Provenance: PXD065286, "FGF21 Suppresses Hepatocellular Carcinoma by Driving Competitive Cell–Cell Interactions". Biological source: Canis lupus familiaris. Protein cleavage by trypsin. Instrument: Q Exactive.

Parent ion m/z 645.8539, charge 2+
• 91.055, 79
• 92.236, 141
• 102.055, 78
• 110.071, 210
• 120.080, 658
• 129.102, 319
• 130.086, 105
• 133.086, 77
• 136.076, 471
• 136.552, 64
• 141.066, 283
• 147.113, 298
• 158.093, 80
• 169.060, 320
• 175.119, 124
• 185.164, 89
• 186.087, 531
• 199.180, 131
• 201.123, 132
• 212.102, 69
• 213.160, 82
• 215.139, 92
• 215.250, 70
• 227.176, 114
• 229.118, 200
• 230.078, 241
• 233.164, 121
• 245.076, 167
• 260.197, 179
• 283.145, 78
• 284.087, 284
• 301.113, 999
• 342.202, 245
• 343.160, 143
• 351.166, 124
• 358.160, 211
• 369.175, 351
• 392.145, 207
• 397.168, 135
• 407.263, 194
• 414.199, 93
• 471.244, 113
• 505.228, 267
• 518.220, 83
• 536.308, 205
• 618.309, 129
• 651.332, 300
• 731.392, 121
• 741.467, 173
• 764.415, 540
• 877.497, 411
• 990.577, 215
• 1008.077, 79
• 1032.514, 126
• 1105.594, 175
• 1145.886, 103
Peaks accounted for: [(147.113, "y1"), (260.197, "y2"), (407.263, "y3"), (536.308, "y4"), (651.332, "y5"), (764.415, "y6"), (877.497, "y7"), (990.577, "y8"), (1105.594, "y9"), (186.087, "b2"), (301.113, "b3"), (414.199, "b4"), (129.102, "y1-H2O"), (130.086, "y1-NH3"), (169.060, "b2-NH3"), (284.087, "b3-NH3"), (397.168, "b4-NH3"), (158.093, "a2"), (199.180, "LL-CO internal"), (201.123, "DL-CO internal"), (227.176, "LL internal"), (229.118, "DL internal"), (230.078, "ND internal"), (245.076, "DE internal"), (342.202, "DLL internal"), (343.160, "NDL internal"), (358.160, "IDE internal"), (392.145, "DEF internal"), (471.244, "LIDE internal"), (505.228, "IDEF internal"), (102.055, "imm. E"), (120.080, "imm. F")]
Likeliest peptide: ANDLLIDEFLK (probable, 90%)
Mods: none
Molecular formula: C59H95N13O19
Precursor error: +5.1 ppm
Explained intensity: 71%
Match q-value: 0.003
Species: Canis lupus
Measured neutral mass: 1289.693 Da
Peptide ends: one end was not made by the enzyme
Order taken from the database: A1-N2